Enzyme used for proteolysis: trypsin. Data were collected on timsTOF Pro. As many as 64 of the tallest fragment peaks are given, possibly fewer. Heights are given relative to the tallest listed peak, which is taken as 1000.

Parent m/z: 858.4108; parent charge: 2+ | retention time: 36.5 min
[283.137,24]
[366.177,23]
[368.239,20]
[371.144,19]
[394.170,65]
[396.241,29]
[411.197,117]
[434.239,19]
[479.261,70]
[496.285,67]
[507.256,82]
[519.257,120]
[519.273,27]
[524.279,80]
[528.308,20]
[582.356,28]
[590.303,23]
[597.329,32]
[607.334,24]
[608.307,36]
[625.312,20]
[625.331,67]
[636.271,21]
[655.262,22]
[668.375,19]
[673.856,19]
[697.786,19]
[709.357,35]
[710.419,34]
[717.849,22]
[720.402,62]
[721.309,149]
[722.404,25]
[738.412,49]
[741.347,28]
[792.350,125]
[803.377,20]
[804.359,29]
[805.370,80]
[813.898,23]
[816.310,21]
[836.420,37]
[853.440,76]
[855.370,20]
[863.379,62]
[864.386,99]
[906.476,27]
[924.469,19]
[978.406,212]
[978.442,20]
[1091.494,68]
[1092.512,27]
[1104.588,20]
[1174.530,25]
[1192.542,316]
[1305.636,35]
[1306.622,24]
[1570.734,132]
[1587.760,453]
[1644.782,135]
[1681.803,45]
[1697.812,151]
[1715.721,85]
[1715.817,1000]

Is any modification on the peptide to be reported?
None to report.

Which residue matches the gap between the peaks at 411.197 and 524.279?
The interval measures 113.082 and matches leucine or isoleucine (L/I), residue mass 113.084.

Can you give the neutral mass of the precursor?
Mass (neutral) 1714.807 Da, computed as (m/z − 1.00728) × 2.

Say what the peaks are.
precursor	1715.817
y16	1587.760
y12	1192.542
y10	978.406
y7	721.309
y17	1644.782
y16-NH3	1570.734
y8	792.350
y5	519.257
b5	411.197
b6-NH3	507.256
b6	524.279
b9	853.440
y11	1091.494
a6	496.285
b7	625.331
b5-NH3	394.170
b8-H2O	720.402
y9	863.379
b8	738.412
b9-NH3	836.420
b7-NH3	608.307
y13	1305.636
a8	710.419
b10-H2O	906.476
y12-H2O	1174.530
b4	283.137
y17-H2O++	813.898
b10	924.469

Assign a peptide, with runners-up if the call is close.
AGPGQLTLDAASDSGNNK [99%]

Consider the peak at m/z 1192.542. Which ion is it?
The signal at m/z 1192.542 corresponds to y12, namely the last 12 residues (TLDAASDSGNNK), charge 1+.

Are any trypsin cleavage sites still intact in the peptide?
Zero.

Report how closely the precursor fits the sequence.
Expected m/z 858.4134; deviation -3.0 ppm.